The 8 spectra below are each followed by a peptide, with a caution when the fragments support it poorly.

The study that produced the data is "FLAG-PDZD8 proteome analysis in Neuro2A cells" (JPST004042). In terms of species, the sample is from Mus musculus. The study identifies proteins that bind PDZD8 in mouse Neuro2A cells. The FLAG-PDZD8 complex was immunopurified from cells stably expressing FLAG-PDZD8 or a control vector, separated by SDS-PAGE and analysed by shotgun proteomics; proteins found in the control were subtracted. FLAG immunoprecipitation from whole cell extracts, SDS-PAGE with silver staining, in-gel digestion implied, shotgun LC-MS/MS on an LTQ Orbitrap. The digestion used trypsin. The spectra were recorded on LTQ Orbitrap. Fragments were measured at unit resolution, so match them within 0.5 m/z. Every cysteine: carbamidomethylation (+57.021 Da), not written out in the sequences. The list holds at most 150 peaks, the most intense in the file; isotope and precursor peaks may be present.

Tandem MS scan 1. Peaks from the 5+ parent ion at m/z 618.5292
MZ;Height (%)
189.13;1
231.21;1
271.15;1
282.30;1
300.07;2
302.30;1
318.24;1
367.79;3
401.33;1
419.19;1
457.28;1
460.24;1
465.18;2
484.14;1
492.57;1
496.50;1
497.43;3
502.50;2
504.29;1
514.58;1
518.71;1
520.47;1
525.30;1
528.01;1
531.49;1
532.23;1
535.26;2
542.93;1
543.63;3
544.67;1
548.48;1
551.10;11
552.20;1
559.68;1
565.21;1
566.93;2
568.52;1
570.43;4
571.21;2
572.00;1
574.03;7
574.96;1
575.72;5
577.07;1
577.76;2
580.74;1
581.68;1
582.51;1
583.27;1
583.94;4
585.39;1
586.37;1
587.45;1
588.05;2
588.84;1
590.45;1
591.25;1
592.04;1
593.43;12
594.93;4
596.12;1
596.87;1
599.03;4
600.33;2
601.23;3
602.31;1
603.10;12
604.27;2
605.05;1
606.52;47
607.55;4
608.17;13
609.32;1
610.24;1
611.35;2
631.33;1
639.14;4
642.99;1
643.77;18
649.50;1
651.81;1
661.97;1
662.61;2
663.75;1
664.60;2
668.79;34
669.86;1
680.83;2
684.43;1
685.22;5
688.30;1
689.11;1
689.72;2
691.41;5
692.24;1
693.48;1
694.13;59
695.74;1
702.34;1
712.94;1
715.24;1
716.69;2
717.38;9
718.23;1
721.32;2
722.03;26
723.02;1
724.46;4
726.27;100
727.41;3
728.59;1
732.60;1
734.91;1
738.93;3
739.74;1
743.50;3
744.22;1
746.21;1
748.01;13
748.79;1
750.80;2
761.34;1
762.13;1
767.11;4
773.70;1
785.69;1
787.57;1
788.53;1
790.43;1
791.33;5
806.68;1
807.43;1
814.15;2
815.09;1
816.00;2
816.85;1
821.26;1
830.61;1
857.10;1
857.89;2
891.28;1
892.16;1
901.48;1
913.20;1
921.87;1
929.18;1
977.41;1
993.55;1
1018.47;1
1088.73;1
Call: TSETTEAAQVSKPQGPTFKPPVPPRPQGR
Assignment confidence: highly likely, 90%
Modified residues: none
Monoisotopic mass: 3087.6101 Da
Mass error: -0.2 ppm
Bonds covered: 3 of 28
What each peak is: 551.10 y10^2, 791.33 b8, 738.93 y13^2

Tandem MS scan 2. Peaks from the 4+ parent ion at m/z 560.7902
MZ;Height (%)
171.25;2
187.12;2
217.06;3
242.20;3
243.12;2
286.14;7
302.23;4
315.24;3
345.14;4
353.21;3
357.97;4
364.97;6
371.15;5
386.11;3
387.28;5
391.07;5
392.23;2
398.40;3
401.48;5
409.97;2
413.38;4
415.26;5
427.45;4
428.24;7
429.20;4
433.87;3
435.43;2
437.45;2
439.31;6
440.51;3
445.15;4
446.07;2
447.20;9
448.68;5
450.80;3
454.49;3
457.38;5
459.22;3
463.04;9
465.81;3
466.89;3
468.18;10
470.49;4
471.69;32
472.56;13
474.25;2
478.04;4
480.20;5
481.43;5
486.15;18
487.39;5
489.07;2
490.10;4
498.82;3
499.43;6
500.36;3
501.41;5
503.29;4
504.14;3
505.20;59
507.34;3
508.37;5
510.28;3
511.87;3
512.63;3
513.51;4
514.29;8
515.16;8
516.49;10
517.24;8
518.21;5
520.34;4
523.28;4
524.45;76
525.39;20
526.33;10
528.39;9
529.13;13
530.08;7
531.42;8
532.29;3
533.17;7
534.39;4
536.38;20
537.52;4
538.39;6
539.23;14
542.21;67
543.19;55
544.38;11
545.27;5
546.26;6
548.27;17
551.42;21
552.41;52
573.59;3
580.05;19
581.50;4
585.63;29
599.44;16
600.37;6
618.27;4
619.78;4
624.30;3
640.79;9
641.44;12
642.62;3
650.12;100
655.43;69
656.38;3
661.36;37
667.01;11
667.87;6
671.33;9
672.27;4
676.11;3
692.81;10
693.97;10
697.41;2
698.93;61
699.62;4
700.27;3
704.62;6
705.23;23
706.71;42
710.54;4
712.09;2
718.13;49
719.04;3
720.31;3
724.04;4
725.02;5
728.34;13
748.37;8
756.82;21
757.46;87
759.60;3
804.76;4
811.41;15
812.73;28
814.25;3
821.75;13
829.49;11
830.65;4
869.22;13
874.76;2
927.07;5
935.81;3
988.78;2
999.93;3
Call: AGIEDIETLENLSLDQHSKK
Assignment confidence: almost certain, 99%
Modified residues: none
Monoisotopic mass: 2239.1332 Da
Mass error: -0.7 ppm
Bonds covered: 9 of 19
What each peak is: 650.12 y11^2 or b12^2, 698.93 b19^3, 505.20 y13^3, 706.71 y12^2, 585.63 y10^2 or y15^3, 756.82 y13^2, 536.38 b10^2, 486.15 b5, 548.27 y14^3, 599.44 b6, 811.41 b8-H2O, 728.34 b7, 821.75 y14^2, 829.49 b8, 468.18 b5-H2O, 528.39 y9^2, 640.79 b12-H2O^2 or y11-H2O^2, 600.37 b6 13C, 371.15 b4, 830.65 b8 13C, 242.20 b3

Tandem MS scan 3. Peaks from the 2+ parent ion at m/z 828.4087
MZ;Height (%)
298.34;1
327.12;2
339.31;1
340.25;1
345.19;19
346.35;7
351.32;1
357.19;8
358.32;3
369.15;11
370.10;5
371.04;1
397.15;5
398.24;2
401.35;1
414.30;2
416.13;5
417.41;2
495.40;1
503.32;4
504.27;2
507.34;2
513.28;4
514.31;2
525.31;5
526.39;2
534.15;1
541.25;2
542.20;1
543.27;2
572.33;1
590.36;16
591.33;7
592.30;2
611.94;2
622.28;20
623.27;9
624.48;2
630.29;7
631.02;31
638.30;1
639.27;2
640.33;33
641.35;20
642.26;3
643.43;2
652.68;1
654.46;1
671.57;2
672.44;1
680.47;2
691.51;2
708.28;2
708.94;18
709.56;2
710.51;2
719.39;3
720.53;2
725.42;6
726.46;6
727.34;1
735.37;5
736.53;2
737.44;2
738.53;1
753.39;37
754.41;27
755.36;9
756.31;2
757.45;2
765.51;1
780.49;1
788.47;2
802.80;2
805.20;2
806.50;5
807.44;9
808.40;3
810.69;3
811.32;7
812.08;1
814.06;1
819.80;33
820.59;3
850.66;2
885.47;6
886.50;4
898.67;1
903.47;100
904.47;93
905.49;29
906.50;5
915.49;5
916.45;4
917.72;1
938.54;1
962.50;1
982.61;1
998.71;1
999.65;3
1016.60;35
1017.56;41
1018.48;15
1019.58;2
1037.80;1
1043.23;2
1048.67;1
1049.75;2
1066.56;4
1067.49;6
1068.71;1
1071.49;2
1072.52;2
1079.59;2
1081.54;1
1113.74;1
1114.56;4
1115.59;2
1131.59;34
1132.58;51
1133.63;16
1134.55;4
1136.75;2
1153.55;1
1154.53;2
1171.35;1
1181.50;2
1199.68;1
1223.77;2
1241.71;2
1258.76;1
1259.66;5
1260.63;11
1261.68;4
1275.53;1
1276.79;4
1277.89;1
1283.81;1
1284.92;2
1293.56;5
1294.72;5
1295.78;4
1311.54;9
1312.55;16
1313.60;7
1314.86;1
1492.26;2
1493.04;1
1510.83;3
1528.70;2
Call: (pyro)-QEGVKDLPSESSAPTK
Assignment confidence: almost certain, 99%
Modified residues: cyclisation to pyroglutamate on the N-terminus
Monoisotopic mass: 1654.8050 Da
Mass error: -1.3 ppm
Bonds covered: 9 of 15
What each peak is: 903.47 y9, 753.39 b7, 1016.60 y10, 1131.59 y11, 819.80 precursor-H2O^2, 640.33 b6, 622.28 b6-H2O, 345.19 y3, 590.36 y6, 369.15 a4, 1311.54 b13, 591.33 y6 13C, 725.42 a7, 885.47 y9-H2O, 397.15 b4, 525.31 b5, 1259.66 y12, 1293.56 b13-H2O, 735.37 b7-H2O, 806.50 y8, 503.32 y5, 1066.56 b10, 1114.56 y11-NH3, 719.39 y7, 526.39 b5 13C, 1115.59 y11-NH3 13C, 504.27 y5 13C

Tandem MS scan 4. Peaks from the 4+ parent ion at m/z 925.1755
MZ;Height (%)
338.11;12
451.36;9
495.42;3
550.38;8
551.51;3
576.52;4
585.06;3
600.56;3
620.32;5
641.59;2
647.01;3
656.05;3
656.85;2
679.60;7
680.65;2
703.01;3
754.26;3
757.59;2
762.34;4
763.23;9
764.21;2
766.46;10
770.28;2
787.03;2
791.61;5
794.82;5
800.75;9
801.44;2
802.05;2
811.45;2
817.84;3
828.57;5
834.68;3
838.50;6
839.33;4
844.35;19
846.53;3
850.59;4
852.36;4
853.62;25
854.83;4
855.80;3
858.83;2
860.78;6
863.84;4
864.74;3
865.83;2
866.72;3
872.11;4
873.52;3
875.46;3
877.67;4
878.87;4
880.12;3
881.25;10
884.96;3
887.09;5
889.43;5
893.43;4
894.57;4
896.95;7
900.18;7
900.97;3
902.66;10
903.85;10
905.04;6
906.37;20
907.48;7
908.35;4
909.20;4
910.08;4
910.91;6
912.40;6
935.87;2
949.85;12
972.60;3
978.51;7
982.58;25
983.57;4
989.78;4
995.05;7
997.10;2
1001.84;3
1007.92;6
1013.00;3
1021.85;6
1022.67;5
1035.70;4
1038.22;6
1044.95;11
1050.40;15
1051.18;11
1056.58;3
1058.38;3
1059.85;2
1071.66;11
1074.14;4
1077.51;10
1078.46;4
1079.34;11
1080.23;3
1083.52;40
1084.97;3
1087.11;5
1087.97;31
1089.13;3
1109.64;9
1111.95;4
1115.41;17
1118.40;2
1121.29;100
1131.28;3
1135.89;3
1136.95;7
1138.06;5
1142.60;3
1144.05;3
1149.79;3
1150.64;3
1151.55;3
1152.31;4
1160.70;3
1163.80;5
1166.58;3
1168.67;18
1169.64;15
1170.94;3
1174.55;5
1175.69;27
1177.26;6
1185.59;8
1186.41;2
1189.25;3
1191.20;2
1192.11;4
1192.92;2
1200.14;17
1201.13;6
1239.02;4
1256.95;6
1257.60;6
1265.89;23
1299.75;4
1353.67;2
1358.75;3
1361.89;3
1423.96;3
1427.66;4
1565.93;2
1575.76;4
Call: QEGVKDLPSESSAPTKDSSDDPQMWESSEVLYR
Assignment confidence: almost certain, 99%
Modified residues: none
Monoisotopic mass: 3696.6737 Da
Mass error: -0.2 ppm
Bonds covered: 14 of 32
What each peak is: 1121.29 b31^3, 1083.52 b10, 1087.97 b21^2, 1175.69 b32^3, 982.58 y8, 853.62 y7, 1265.89 b24^2, 906.37 b25^3, 844.35 b24^3, 1168.67 y9, 1200.14 b23^2, 1050.40 b29^3, 1169.64 y9 13C, 338.11 y2, 766.46 y6, 451.36 y3, 800.75 b23^3, 763.23 y12^2, 1185.59 y20^2, 550.38 y4, 1257.60 b12, 1427.66 y11, 983.57 y8 13C, 551.51 y4 13C

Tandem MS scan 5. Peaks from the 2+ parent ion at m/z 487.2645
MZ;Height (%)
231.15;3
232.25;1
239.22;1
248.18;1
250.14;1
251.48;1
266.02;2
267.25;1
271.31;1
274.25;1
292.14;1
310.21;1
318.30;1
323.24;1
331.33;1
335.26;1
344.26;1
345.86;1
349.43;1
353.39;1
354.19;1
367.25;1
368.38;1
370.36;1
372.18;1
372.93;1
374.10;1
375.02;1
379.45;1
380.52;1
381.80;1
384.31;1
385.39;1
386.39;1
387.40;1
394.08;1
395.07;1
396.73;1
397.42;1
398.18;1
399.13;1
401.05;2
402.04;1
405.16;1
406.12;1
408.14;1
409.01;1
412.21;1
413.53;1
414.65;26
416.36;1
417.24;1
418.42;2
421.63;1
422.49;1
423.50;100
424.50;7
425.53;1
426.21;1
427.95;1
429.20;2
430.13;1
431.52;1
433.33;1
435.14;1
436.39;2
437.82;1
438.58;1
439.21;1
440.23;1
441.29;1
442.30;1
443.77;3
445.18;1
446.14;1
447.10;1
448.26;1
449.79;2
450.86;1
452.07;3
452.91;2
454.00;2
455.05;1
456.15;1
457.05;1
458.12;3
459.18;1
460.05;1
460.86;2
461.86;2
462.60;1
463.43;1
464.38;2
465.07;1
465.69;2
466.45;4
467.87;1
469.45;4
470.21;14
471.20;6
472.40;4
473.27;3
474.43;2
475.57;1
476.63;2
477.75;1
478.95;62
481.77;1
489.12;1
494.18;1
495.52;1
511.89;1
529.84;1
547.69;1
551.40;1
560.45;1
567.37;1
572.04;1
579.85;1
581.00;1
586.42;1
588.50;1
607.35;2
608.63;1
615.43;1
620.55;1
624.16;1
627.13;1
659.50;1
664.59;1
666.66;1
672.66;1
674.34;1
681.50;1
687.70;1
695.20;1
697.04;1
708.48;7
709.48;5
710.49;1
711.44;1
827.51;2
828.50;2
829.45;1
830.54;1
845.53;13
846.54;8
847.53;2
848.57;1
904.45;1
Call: unknown

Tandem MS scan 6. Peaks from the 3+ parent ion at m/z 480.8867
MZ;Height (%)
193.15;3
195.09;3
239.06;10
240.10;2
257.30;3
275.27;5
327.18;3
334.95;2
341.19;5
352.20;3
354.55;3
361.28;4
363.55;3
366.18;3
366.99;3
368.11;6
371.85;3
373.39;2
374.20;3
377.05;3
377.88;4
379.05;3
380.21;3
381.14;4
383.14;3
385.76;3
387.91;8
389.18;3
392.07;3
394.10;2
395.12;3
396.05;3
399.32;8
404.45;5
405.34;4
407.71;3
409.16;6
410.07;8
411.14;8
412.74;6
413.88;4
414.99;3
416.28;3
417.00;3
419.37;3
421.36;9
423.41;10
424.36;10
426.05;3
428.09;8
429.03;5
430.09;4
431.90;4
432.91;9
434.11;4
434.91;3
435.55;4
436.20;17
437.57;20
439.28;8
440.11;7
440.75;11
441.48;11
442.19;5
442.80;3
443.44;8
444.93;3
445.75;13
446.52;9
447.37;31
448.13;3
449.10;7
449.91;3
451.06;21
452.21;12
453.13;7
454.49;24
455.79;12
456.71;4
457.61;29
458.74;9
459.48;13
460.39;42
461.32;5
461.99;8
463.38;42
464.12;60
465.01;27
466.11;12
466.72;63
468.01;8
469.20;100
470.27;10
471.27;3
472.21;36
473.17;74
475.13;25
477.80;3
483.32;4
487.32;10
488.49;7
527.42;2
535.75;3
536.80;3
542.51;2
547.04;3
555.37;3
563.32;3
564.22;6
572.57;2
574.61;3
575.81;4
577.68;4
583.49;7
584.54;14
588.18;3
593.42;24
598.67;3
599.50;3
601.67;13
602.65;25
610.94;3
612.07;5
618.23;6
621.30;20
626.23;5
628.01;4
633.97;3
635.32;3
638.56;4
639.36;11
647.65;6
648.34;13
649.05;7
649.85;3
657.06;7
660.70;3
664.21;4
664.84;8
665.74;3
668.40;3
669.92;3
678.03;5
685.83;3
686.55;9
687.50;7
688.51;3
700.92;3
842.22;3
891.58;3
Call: unassigned

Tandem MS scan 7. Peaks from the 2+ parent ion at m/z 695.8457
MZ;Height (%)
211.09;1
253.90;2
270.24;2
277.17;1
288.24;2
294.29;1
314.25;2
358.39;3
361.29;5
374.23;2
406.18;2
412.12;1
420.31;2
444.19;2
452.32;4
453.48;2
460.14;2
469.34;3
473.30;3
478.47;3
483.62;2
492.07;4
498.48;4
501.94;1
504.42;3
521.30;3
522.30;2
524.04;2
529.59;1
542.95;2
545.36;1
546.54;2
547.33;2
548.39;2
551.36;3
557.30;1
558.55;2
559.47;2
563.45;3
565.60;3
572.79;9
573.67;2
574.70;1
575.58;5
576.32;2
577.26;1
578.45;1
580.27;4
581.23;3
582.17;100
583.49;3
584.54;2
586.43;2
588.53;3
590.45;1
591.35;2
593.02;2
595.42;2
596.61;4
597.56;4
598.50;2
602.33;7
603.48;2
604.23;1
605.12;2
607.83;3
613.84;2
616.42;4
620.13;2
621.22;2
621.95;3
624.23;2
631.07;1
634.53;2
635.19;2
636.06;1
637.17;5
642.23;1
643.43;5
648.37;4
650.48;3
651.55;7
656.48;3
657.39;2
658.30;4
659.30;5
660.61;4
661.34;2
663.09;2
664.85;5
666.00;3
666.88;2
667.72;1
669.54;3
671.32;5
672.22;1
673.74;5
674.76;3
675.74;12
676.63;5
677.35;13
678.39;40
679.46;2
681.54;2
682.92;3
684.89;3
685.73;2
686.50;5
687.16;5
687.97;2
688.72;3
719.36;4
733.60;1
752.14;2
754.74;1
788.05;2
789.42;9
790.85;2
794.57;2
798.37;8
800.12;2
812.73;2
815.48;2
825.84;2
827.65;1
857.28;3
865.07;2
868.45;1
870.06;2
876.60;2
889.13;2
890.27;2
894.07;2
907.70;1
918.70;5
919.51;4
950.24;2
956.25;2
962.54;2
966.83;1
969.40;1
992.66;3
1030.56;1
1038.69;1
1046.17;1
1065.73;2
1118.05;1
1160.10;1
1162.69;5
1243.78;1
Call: DLPFETLDVDAR
Assignment confidence: more likely than not, 70%
What each peak is: 582.17 y10^2, 789.42 y7, 572.79 y10-H2O^2, 798.37 b7-H2O, 602.33 b5, 361.29 y3, 1162.69 y10, 473.30 b4, 1065.73 y9, 603.48 b5 13C

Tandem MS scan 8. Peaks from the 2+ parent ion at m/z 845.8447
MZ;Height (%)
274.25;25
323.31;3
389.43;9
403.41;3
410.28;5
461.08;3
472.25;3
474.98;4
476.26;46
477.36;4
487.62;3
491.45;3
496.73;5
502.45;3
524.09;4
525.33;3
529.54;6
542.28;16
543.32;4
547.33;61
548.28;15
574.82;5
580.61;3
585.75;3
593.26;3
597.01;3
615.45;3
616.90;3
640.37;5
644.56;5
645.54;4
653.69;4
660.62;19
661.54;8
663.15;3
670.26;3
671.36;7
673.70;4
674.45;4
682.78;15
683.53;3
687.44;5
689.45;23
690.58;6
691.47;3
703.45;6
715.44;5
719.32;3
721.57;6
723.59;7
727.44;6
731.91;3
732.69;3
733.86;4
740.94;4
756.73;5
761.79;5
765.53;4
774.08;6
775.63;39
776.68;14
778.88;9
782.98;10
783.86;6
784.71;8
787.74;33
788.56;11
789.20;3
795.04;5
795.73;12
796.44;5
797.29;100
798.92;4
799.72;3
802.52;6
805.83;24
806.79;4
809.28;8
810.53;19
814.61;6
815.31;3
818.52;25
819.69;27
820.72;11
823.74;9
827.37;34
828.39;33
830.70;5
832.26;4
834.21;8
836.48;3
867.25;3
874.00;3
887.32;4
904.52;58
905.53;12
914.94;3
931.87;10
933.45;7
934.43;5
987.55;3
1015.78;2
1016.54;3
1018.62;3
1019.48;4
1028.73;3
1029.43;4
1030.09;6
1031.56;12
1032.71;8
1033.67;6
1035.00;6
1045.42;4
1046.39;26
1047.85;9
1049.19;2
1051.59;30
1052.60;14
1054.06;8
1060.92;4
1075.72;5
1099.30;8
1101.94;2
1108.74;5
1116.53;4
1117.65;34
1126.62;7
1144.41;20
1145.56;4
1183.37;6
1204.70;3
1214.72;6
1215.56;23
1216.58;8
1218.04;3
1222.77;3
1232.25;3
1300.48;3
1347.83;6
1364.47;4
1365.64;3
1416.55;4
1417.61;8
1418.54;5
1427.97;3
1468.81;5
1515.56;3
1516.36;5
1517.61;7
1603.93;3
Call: DLDS(ph)EFEDLASDVR
Assignment confidence: almost certain, 99%
Modified residues: phosphorylation on S4
Monoisotopic mass: 1689.6771 Da
Mass error: -1.3 ppm
Bonds covered: 8 of 13
What each peak is: 797.29 precursor-H3PO4^2, 547.33 y5, 904.52 y8, 476.26 y4, 775.63 y7, 1117.65 b10-H3PO4, 1051.59 y9, 1046.39 b9-H3PO4, 818.52 b7-H3PO4, 274.25 y2, 1215.56 b10, 689.45 b6-H3PO4, 1144.41 b9, 660.62 y6, 542.28 b5-H3PO4, 548.28 y5 13C, 1052.60 y9 13C, 776.68 y7 13C, 905.53 y8 13C, 1031.56 b8, 389.43 y3, 1417.61 b12, 1216.58 b10 13C, 661.54 y6 13C, 1032.71 b8 13C, 933.45 b8-H3PO4, 690.58 b6-H3PO4 13C, 640.37 b5, 934.43 b8-H3PO4 13C, 543.32 b5-H3PO4 13C, 477.36 y4 13C, 1145.56 b9 13C, 1204.70 b11-H3PO4